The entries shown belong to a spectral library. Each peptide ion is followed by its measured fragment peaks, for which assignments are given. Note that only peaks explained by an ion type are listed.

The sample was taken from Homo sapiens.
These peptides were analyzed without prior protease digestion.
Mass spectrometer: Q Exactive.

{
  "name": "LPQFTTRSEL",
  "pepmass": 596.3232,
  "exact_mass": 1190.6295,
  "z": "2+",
  "peak_list": {"120.080": [25, "imm. F"],"132.102": [61, "y1"],"183.149": [71, "a2"],"211.144": [54, "b2"],"226.119": [162, "int(PQ)"],"243.134": [13, "y2-H2O"],"321.192": [15, "b3-H2O"],"339.203": [25, "b3"],"373.185": [36, "int(PQF)"],"504.276": [12, "y4"],"522.264": [30, "b9-NH3++"],"530.776": [42, "b9++"],"587.319": [13, "b5"],"605.325": [64, "y5"],"706.374": [247, "y6"],"853.440": [602, "y7"],"963.482": [167, "y8-H2O"],"981.500": [425, "y8"],"1061.525": [207, "y9-NH3"],"1078.557": [999, "y9"],"1191.636": [229, "precursor"]}
}
Match confidence: confident, 99%

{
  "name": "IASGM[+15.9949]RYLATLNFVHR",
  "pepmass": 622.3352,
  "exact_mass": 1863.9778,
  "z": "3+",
  "peak_list": {"120.080": [31, "imm. F"],"136.075": [20, "imm. Y"],"157.133": [164, "a2"],"175.119": [71, "y1"],"185.128": [120, "b2"],"312.177": [29, "y2"],"336.681": [17, "y5++"],"398.196": [25, "b7++"],"411.246": [108, "y3"],"531.766": [27, "b10-H2O++"],"540.772": [24, "b10++"],"558.314": [137, "y4"],"616.659": [17, "precursor-NH3+++"],"672.357": [333, "y5"],"785.443": [135, "y6"],"795.379": [82, "b7"],"886.488": [117, "y7"],"908.465": [25, "b8"],"915.498": [22, "b9-CH4SO"],"940.497": [22, "y8-NH3"],"957.516": [131, "y8"],"979.495": [106, "b9"],"1062.531": [37, "b10-H2O"],"1080.539": [65, "b10"],"1193.634": [34, "b11"],"1593.824": [76, "y13"],"1616.856": [936, "y14-CH4SO"],"1680.860": [999, "y14"],"1687.902": [653, "y15-CH4SO"],"1734.871": [85, "y15-NH3"],"1751.895": [895, "y15"]}
}
Match confidence: confident, 99%

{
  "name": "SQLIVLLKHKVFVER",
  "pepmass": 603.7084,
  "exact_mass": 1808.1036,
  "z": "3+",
  "peak_list": {"120.079": [60, "imm. F"],"157.109": [11, "y1-H2O"],"175.119": [24, "y1"],"185.165": [14, "int(IV-CO)"],"199.071": [35, "b2-NH3"],"199.181": [23, "int(LI-CO)"],"213.160": [35, "int(IV)"],"216.098": [339, "b2"],"227.176": [32, "int(LI)"],"242.188": [14, "int(LK)"],"266.162": [18, "int(KH)"],"311.172": [11, "b3-H2O"],"326.244": [53, "int(LIV)"],"329.182": [143, "b3"],"439.328": [30, "int(LIVL)"],"442.266": [19, "b4"],"550.298": [63, "y4"],"649.365": [95, "y5"],"914.518": [399, "y7"],"1042.620": [164, "y8"],"1155.698": [140, "y9"],"1367.851": [572, "y11"],"1480.934": [643, "y12"],"1594.018": [999, "y13"],"1705.048": [152, "y14-NH3"]}
}
Match confidence: confident, 99%